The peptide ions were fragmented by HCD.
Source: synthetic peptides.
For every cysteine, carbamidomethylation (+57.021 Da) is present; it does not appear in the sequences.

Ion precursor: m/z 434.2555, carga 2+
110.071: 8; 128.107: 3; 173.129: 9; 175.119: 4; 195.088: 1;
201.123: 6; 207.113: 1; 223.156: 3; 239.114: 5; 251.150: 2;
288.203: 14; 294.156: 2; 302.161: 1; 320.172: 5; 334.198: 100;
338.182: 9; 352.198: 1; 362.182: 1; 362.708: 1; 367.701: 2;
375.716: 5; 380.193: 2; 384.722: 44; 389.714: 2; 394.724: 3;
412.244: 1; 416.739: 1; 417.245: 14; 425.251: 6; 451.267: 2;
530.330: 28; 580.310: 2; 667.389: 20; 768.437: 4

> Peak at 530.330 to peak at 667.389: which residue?
The match is histidine (H): gap 137.059, residue mass 137.059.

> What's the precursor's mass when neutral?
It comes to 866.496 Da, via (m/z − 1.00728) × 2.

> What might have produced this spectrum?
- VTHIEIR (firm)

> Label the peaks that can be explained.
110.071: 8 imm(H); 128.107: 3 unassigned; 173.129: 9 a2+; 175.119: 4 y1+; 195.088: 1 unassigned;
201.123: 6 b2+; 207.113: 1 unassigned; 223.156: 3 int(HI-CO); 239.114: 5 int(TH); 251.150: 2 int(HI);
288.203: 14 y2+; 294.156: 2 unassigned; 302.161: 1 unassigned; 320.172: 5 b3-H2O+; 334.198: 100 y5++;
338.182: 9 b3+; 352.198: 1 int(THI); 362.182: 1 int(HIE-H2O); 362.708: 1 unassigned; 367.701: 2 unassigned;
375.716: 5 y6-H2O++; 380.193: 2 int(HIE); 384.722: 44 y6++; 389.714: 2 unassigned; 394.724: 3 unassigned;
412.244: 1 unassigned; 416.739: 1 unassigned; 417.245: 14 y3+; 425.251: 6 prec-H2O++; 451.267: 2 b4+;
530.330: 28 y4+; 580.310: 2 b5+; 667.389: 20 y5+; 768.437: 4 y6+

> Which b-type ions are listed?
b2, b3, b4 and b5.

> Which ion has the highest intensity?
Peak at m/z 334.198, assigned y5++: the last 5 residues (HIEIR), charge 2+.